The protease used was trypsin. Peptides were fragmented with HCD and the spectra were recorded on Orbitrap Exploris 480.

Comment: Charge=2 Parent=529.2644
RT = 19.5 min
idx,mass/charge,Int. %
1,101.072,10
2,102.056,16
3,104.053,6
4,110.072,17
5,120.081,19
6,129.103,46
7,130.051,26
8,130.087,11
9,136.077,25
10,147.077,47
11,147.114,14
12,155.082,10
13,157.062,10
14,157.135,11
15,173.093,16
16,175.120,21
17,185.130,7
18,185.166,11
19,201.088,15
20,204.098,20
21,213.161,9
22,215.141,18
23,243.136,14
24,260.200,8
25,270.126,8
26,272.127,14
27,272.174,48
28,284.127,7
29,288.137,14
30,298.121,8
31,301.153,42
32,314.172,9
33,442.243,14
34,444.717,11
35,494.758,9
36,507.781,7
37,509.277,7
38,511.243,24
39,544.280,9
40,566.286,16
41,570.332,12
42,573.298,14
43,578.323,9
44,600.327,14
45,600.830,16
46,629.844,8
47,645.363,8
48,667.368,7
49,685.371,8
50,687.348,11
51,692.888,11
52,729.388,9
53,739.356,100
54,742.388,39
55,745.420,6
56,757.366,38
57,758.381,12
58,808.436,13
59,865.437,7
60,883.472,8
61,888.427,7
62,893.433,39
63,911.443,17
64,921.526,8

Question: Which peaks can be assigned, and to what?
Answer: 147.077 is y(1) +Q, 204.098 is y(2) +G, 301.153 is y(3) +P, 685.371 is y(6) +RLD, 742.388 is y(7) +G, 757.366 is b(6), 911.443 is b(8) +PG, 130.051 is y(1)-NH3, 284.127 is y(3)-NH3, 298.121 is b(2)-H2O, 511.243 is b(4)-H2O, 739.356 is b(6)-H2O, 893.433 is b(8)-H2O, 102.056 is a(1), 288.137 is a(2), 155.082 is internal PG, 442.243 is internal GRLD, 101.072 is Imm-Q

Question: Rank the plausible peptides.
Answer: EWGRLDPGQ - 90%

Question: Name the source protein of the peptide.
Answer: Glycosyl transferase (DEACI_0993, A0A8S0X3S9), residues 252 to 260.